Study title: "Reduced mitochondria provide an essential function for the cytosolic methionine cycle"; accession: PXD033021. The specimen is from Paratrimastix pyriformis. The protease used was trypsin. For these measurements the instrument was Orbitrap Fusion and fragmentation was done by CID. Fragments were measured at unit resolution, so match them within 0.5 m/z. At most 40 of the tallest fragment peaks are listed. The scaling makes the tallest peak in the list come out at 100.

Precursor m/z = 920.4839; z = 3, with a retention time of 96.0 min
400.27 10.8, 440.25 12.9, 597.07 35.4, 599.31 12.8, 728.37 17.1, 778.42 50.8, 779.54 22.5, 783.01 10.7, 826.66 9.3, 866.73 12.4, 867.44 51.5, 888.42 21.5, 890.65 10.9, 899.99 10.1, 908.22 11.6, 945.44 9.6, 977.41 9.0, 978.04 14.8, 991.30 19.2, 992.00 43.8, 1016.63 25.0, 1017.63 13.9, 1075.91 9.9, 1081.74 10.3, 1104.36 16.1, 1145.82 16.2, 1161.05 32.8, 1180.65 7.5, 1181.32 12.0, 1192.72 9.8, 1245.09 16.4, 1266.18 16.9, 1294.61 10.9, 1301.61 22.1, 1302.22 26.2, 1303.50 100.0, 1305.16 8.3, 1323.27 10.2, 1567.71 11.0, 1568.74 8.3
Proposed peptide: [+229.1629]-GLAQEGC[+57.0215]YSGWEGK[+229.1629]PAGLPAPR [99%]
Formula: C117[13C]8H193N31[15N]2O35S
Monoisotopic mass: 2758.4267 Da
Intensity explained: 46%
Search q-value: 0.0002
Source protein: Pentatricopeptide repeat domain-containing protein 1 (PAPYR_2893, A0ABQ8UNC0)
Annotated peaks:
y4+ 440.25
y8+ 778.42
y10+ 1192.72
y10++ 597.07
y13++ 783.01
y14++ 826.66
y15++ 908.22
y17++ 1016.63
y20++ 1180.65
b2+ 400.27
b4+ 599.31
b5+ 728.37
b7+ 945.44
b12+ 1567.71
b14++ 991.30
b16++ 1075.91
b17++ 1104.36
b18++ 1161.05
b20++ 1245.09
y8+ M+1 779.54
b12+ M+1 1568.74